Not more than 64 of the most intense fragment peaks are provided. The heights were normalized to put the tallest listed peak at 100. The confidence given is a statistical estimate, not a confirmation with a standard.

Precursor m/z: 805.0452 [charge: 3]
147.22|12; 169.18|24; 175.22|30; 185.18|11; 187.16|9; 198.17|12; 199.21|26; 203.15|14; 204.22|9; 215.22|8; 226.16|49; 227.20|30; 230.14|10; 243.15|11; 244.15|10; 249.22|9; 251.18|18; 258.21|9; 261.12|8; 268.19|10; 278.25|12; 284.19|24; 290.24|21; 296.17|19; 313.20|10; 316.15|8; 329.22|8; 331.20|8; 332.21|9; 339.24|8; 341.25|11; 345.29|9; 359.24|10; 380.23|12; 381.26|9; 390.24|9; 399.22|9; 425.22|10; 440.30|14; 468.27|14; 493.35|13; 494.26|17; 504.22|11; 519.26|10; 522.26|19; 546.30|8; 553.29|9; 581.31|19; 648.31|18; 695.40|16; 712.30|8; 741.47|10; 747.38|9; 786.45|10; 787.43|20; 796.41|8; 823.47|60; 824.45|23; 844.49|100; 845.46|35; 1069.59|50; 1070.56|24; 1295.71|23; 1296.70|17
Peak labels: {"y1 +R": 175.22, "y2 +D": 290.24, "y4 +ND": 519.26, "y5 +E": 648.31, "y6 +V": 747.38, "y7 +P": 844.49, "y9 +PQ": 1069.59, "y11 +PE": 1295.71, "b2 +MA": 203.15, "b3 +Q": 331.20, "b4 +H": 468.27, "b5 +L": 581.31, "b6 +N": 695.40, "b7 +Q": 823.47, "b2-H2O": 185.18, "b3-H2O": 313.20, "a4": 440.30, "b7 isotope": 824.45, "y7 isotope": 845.46, "y9 isotope": 1070.56, "y11 isotope": 1296.70}
Matches:
1. MAQHLNQPPTPEPQPVENDDR	confident, 99%
Chemical formula: C101H157N31O36S
Matched intensity: 48%
Bond coverage: 14 of 20
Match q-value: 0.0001
From protein: Zinc finger matrin-type protein CG9776 isoform X1 (100578159, A0A7M7H432)
Location: 584-604
Species: Apis mellifera
Precursor neutral mass: 2412.114 Da

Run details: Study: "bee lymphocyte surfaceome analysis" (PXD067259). organism=Apis mellifera. Sample conditions: material: hemocytes; extract: cell-surface tryptic shaving peptides. enzyme=trypsin. How were the spectra acquired? On Orbitrap Exploris 240, using HCD. Fragment tolerance: 0.5 m/z.